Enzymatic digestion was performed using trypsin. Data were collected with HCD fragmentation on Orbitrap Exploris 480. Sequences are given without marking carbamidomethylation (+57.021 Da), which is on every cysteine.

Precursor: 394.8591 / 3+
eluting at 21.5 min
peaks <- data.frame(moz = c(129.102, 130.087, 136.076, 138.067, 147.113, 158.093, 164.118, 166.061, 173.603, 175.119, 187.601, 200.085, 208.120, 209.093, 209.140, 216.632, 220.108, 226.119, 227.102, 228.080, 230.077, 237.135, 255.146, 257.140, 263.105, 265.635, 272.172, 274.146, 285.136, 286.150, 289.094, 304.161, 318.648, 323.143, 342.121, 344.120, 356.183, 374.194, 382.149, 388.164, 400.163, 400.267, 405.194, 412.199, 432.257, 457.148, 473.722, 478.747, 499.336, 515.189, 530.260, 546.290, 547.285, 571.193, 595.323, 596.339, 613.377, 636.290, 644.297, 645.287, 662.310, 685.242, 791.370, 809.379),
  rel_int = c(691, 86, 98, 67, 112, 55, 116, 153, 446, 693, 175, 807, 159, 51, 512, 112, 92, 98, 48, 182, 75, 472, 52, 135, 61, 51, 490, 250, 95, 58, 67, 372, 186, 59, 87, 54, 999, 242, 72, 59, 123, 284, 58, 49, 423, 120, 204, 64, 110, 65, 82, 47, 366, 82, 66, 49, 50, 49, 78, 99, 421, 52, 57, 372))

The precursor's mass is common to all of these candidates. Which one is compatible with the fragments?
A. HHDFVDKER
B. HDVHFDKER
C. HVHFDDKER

(C)

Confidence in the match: almost certain, 99%
Fragment assignments: 175.119 -> y1; 304.161 -> y2; 432.257 -> y3; 216.632 -> y3^2; 547.285 -> y4; 274.146 -> y4^2; 662.310 -> y5; 809.379 -> y6; 405.194 -> y6^2; 473.722 -> y7^2; 237.135 -> b2; 374.194 -> b3; 187.601 -> b3^2; 636.290 -> b5; 318.648 -> b5^2; 158.093 -> y1-17; 286.150 -> y2-18; 208.120 -> y3-17^2; 530.260 -> y4-17; 265.635 -> y4-17^2; 644.297 -> y5-18; 645.287 -> y5-17; 323.143 -> y5-17^2; 791.370 -> y6-18; 356.183 -> b3-18; 209.140 -> a2; 257.140 -> int HF-28; 263.105 -> int FD; 285.136 -> int HF; 400.163 -> int HFD; 515.189 -> int HFDD